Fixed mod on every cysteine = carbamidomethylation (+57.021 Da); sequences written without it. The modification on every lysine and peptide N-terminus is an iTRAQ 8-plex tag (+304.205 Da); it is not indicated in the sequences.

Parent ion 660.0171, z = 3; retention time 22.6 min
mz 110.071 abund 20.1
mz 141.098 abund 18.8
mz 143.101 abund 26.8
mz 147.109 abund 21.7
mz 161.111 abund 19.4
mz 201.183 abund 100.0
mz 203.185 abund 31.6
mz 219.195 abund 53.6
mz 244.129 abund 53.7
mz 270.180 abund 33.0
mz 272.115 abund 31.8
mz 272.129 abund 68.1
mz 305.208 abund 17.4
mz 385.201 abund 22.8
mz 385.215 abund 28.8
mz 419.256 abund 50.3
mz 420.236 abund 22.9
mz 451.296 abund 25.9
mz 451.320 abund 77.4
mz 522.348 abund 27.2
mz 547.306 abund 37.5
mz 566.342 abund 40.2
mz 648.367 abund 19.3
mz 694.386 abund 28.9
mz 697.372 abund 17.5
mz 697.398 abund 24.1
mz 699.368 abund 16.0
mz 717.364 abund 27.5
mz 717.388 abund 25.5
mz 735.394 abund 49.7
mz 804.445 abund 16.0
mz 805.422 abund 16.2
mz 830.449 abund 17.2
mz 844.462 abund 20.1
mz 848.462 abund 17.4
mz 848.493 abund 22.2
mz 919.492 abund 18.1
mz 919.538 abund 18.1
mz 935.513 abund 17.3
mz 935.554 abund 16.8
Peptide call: NQTSLAQSFMDK
ID confidence: 0.99
Chemical formula: C71[13C]14H140N22[15N]2O27S | Monoisotopic mass: 1977.0451 Da | Share of listed intensity explained: 30% | Cleavages seen: 9 of 11 | Species: Arachis hypogaea | Observed mass: 1977.029 Da
Assigned peaks: 419.256 is b1, 451.320 is y1, 547.306 is b2, 566.342 is y2, 648.367 is b3, 697.398 is y3, 717.388 is b4-H2O, 735.394 is b4, 844.462 is y4, 848.493 is b5

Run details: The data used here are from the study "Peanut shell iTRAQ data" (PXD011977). The biological source of the sample is Arachis hypogaea. Sample conditions: run type: fraction series; material: shell; extract: high-pH reversed-phase peptide fraction; itraq channels: mixed treatment conditions. Proteolysis: trypsin. Which instrument? TripleTOF 5600.